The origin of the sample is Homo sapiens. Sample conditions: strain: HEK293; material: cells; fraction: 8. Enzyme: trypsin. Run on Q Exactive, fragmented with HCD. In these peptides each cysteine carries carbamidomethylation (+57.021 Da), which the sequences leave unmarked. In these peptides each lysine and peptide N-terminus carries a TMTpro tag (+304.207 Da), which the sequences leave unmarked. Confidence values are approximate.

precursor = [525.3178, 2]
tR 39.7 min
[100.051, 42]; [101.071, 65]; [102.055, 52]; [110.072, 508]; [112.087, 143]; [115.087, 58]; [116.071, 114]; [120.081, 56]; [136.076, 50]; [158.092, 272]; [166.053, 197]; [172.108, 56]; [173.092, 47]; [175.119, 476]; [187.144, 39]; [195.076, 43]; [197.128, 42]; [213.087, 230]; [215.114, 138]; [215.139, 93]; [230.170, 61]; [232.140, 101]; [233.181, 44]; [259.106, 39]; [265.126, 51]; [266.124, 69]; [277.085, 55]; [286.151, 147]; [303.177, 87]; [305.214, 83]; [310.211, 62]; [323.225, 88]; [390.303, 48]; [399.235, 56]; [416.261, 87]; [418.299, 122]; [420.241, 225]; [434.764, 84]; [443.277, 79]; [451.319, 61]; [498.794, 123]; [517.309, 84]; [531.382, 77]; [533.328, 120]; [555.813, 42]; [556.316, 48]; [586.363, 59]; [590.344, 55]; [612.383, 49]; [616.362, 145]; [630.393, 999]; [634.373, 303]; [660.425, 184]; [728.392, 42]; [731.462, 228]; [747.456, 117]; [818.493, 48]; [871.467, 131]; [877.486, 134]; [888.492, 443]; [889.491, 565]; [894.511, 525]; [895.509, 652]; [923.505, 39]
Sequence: DLTLAGR
Estimated confidence: 0.99
Molecular formula: C39[13C]7H81N11[15N]2O14; Calculated mass: 1048.6201 Da; Mass error: +0.9 ppm; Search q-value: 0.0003; Protein match: Aspartyl aminopeptidase (DNPEP, Q9ULA0); Organism: Homo sapiens; Stretches of unproven order: none
Ion assignments:
112.087 R-NH3 immonium
158.092 y1-NH3
175.119 y1
215.114 y2-NH3
232.140 y2
286.151 y3-NH3
303.177 y3
305.214 whole tag
399.235 y4-NH3
416.261 y4
420.241 b1
517.309 y5
533.328 b2
612.383 y6-H2O
616.362 b3-H2O
630.393 y6
634.373 b3
747.456 b4
818.493 b5